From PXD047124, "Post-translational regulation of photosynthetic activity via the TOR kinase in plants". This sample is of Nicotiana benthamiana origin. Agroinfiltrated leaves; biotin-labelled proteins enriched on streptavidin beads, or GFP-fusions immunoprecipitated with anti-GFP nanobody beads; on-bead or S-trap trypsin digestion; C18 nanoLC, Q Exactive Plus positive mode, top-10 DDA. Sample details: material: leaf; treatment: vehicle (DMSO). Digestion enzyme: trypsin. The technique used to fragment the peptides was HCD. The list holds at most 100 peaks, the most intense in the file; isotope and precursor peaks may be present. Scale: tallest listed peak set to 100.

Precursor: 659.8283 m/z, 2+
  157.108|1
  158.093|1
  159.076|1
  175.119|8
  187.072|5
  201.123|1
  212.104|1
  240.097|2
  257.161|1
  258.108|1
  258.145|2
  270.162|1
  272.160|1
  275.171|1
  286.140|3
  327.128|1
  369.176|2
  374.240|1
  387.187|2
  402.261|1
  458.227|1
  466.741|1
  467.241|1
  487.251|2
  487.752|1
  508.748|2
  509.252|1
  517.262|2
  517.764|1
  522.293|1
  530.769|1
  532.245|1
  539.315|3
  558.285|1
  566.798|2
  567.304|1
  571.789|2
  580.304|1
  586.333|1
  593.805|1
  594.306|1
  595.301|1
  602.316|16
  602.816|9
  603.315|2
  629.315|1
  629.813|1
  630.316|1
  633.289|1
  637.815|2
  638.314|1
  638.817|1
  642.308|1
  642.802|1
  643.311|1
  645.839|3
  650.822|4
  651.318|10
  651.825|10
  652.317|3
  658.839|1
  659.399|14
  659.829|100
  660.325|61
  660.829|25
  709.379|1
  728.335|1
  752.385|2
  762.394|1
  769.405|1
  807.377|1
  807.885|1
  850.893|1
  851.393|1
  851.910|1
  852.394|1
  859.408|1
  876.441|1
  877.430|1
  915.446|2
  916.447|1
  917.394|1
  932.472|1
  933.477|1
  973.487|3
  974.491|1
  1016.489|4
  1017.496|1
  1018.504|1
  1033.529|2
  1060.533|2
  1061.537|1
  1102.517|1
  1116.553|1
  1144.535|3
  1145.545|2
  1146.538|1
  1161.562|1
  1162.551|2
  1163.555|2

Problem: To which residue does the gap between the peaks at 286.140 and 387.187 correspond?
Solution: Measured gap 101.047 versus residue mass 101.048: a match to threonine (T).

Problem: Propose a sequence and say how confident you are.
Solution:
1. DAVTYTEHARR - high

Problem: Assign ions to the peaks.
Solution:
  157.108 y1-H2O
  158.093 y1-NH3
  159.076 a2
  175.119 y1
  187.072 b2
  201.123 internal VT
  258.145 a3
  272.160 internal AVT
  286.140 b3
  369.176 b4-H2O
  387.187 b4
  402.261 y3
  458.227 y7-NH3(2+)
  466.741 y7(2+)
  467.241 y7(2+) isotope
  508.748 y8-NH3(2+)
  509.252 y8-NH3(2+) isotope
  517.262 y8(2+)
  517.764 y8(2+) isotope
  522.293 y4-NH3
  532.245 b5-H2O
  539.315 y4
  558.285 y9-NH3(2+)
  566.798 y9(2+)
  567.304 y9(2+) isotope
  593.805 y10-NH3(2+)
  594.306 y10-NH3(2+) isotope
  602.316 y10(2+)
  602.816 y10(2+) isotope
  603.315 y10(2+) 2nd isotope
  633.289 b6-H2O
  650.822 precursor-H2O(2+)
  651.318 precursor-NH3(2+)
  651.825 precursor-NH3(2+) isotope
  659.829 precursor(2+)
  660.325 precursor(2+) isotope
  660.829 precursor(2+) 2nd isotope
  752.385 y6-NH3
  769.405 y6
  915.446 y7-NH3
  916.447 y7-NH3 isotope
  917.394 b8
  932.472 y7
  933.477 y7 isotope
  1016.489 y8-NH3
  1017.496 y8-NH3 isotope
  1018.504 y8-NH3 2nd isotope
  1033.529 y8
  1144.535 b10
  1145.545 b10 isotope
  1146.538 b10 2nd isotope